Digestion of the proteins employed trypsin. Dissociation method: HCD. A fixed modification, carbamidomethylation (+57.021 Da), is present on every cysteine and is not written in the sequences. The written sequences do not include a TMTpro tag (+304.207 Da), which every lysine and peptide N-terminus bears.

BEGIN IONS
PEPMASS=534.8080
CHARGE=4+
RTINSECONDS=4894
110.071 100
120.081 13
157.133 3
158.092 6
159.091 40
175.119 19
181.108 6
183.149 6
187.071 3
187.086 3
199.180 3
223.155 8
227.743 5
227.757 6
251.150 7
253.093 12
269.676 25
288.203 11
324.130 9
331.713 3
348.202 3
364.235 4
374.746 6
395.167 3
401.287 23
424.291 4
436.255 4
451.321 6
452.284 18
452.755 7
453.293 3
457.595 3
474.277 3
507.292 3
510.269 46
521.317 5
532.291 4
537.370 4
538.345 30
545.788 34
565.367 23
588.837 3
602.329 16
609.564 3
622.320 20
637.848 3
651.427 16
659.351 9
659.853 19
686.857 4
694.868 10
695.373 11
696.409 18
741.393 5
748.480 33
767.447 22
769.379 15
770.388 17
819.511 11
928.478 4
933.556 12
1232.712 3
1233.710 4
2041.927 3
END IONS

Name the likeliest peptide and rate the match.
FLMAHDALNAPLHILR
Confidence: firm

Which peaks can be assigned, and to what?
| m/z | ion |
|---|---|
| 175.119 | y1 |
| 288.203 | y2 |
| 401.287 | y3 |
| 538.345 | y4 |
| 269.676 | y4^2+ |
| 651.427 | y5 |
| 748.480 | y6 |
| 374.746 | y6^2+ |
| 819.511 | y7 |
| 933.556 | y8 |
| 1232.712 | y11 |
| 452.284 | b1 |
| 565.367 | b2 |
| 696.409 | b3 |
| 767.447 | b4 |
| 452.755 | b5^2+ |
| 510.269 | b6^2+ |
| 545.788 | b7^2+ |
| 602.329 | b8^2+ |
| 659.351 | b9^2+ |
| 694.868 | b10^2+ |
| 158.092 | y1-NH3 |
| 521.317 | y4-NH3 |
| 424.291 | a1 |
| 537.370 | a2 |
| 187.071 | internal DA |
| 223.155 | internal LH-CO |
| 251.150 | internal LH |
| 253.093 | internal HD |
| 324.130 | internal AHD |
| 348.202 | internal PLH |
| 364.235 | internal LHI |
| 395.167 | internal AHDA |
| 110.071 | Imm-H |
| 120.081 | Imm-F |
| 695.373 | b10^2+ isotope |
| 1233.710 | y11 isotope |

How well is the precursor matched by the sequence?
The calculated m/z equals 534.8072; accordingly, the error equals +1.4 ppm.